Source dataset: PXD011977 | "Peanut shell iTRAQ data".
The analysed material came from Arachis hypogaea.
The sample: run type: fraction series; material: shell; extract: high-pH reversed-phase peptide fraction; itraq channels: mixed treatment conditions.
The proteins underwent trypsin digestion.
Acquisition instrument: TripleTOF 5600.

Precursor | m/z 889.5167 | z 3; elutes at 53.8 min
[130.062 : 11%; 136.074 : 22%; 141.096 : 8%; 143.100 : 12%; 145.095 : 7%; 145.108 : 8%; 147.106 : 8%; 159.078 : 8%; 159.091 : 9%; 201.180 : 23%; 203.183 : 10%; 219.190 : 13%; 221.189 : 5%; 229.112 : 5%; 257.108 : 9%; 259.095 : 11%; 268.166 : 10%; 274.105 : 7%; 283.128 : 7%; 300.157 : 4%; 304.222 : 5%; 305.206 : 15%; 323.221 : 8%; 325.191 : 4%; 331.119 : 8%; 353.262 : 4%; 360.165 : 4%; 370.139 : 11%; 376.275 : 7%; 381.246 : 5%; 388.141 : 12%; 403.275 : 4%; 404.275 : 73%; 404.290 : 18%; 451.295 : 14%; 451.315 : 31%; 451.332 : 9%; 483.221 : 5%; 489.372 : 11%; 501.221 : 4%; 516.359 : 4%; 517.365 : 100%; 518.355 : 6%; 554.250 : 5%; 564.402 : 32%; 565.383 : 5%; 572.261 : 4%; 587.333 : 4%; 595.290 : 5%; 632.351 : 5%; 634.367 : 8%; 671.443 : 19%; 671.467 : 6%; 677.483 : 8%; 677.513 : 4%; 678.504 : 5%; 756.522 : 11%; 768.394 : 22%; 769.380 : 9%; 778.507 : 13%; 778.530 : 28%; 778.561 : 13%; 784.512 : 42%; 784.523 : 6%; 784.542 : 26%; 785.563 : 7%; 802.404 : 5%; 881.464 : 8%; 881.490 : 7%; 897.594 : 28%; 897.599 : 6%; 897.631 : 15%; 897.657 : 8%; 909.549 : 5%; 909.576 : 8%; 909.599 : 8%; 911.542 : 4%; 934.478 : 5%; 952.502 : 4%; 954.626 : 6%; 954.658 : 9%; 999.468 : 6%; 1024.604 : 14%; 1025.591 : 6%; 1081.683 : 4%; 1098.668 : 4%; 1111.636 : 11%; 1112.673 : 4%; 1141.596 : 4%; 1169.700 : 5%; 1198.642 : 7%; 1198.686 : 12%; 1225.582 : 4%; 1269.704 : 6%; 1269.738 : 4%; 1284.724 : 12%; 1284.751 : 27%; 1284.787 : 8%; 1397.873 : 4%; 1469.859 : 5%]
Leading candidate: [+304.2054]-VLPGLIGGSADLASSN[+0.9840]MTLLK[+304.2054] [50%] / [+304.2054]-VLPGLLGGSADLASSN[+0.9840]MTLLK[+304.2054] [50%]
Precursor neutral mass: 2665.528 Da
Ion assignments (best match): 451.32 y1 +K[+304.2054]; 564.40 y2 +L; 677.48 y3 +L; 778.53 y4 +T; 909.58 y5 +M; 1024.60 y6 +N[+0.9840]; 1111.64 y7 +S; 1198.69 y8 +S; 1269.70 y9 +A; 404.28 b1 +[+304.2054]-V; 517.37 b2 +L; 671.44 b4 +PG; 784.52 b5 +L; 897.60 b6 +I; 954.63 b7 +G; 1098.67 b9 +GS; 1169.70 b10 +A; 1284.75 b11 +D; 489.37 a2; 268.17 internal-LPG; 274.11 internal-SAD; 300.16 internal-ADL; 381.25 internal-LPGL